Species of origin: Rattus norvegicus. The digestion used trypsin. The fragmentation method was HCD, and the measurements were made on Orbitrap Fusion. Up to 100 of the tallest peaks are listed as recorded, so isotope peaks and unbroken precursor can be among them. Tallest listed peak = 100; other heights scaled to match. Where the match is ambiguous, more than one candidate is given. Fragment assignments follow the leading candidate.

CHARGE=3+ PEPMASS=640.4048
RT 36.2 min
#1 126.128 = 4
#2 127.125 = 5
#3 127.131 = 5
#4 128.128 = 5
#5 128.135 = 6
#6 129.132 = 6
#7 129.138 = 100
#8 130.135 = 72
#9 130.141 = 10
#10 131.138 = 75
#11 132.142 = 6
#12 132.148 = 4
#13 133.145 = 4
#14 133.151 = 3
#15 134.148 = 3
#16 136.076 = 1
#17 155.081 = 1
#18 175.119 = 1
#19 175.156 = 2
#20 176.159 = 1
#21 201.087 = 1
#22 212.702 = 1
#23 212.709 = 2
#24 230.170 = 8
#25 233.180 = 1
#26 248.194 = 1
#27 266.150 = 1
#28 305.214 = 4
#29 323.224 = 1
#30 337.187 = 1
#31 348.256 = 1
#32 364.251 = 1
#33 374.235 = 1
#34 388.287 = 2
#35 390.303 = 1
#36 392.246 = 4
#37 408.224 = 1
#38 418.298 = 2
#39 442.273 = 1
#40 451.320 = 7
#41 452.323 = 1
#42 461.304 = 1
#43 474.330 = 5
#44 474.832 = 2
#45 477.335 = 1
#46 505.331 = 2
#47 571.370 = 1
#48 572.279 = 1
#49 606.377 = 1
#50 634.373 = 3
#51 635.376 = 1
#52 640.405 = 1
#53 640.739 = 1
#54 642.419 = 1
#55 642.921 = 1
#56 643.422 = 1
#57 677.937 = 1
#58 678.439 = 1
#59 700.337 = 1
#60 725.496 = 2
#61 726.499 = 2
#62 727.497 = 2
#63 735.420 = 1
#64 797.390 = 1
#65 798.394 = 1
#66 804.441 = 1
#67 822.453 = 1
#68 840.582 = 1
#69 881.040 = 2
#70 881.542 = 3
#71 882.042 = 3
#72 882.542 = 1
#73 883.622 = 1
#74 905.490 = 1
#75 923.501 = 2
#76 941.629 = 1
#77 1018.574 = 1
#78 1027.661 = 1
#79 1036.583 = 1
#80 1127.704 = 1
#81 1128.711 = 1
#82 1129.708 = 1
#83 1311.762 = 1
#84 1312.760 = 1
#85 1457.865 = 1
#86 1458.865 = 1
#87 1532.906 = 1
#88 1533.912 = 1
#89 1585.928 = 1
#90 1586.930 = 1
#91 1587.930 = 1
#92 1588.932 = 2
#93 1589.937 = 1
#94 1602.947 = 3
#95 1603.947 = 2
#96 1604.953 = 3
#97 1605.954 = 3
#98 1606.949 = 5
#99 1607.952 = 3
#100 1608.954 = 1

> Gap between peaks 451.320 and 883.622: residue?
The observed gap, 432.302, agrees with the residue mass of lysine (K) with a TMTpro tag, 432.302.

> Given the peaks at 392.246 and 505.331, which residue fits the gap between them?
It works out to 113.085, which fits leucine or isoleucine (L/I) (residue mass 113.084).

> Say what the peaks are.
451.320 y1 +K(tmtpro); 883.622 y2 +K(tmtpro); 643.422 y6++; 392.246 b1 +(tmtpro)-S; 505.331 b2 +L; 634.373 b3 +E; 735.420 b4 +T; 822.453 b5 +S; 923.501 b6 +T; 1036.583 b7 +I; 804.441 b5-H2O; 905.490 b6-H2O; 1018.574 b7-H2O; 364.251 a1; 477.335 a2; 606.377 a3; 640.405 p+++; 305.214 tag ion; 126.128 reporter; 127.125 reporter; 127.131 reporter; 128.128 reporter; 128.135 reporter; 129.132 reporter; 129.138 reporter; 130.135 reporter; 130.141 reporter; 131.138 reporter; 132.142 reporter; 132.148 reporter; 133.145 reporter; 133.151 reporter; 134.148 reporter; 452.323 y1 13C; 635.376 b3 13C; 640.739 p+++ 13C

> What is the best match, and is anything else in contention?
(tmtpro)-SLETSTIK(tmtpro)K(tmtpro) [very high]

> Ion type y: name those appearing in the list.
y1, y2 and y6.